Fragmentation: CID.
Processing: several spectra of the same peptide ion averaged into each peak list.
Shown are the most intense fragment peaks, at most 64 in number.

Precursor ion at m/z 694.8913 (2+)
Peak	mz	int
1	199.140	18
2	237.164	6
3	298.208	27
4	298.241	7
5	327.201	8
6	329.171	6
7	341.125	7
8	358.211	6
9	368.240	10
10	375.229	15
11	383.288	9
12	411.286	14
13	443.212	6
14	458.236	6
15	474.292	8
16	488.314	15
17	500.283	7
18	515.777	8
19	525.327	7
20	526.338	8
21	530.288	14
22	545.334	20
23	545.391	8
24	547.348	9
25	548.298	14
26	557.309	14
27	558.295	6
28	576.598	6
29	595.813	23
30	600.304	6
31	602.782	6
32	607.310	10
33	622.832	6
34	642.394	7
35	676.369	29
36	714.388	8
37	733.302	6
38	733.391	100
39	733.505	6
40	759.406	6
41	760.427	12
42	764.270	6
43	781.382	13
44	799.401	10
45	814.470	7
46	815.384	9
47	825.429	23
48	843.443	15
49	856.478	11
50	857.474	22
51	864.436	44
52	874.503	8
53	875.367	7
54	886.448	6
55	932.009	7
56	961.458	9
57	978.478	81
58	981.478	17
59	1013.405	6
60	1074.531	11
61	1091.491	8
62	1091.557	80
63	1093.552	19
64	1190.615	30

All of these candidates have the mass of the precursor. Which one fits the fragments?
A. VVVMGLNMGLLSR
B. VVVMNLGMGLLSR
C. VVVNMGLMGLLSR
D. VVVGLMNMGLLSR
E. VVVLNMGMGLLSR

E
The b and y ion matches total 9 for A, 10 for B, 10 for C, 9 for D and 14 for E.

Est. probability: 0.99
Fragment matches:
  375.229 y3
  488.314 y4
  545.334 y5
  676.369 y6
  733.391 y7
  864.436 y8
  978.478 y9
  1091.557 y10
  1190.615 y11
  595.813 y11²⁺
  199.140 b2
  298.208 b3
  411.286 b4
  525.327 b5
  358.211 y3-NH3
  961.458 y9-NH3
  1074.531 y10-NH3
  327.201 internal VLN
  458.236 internal VLNM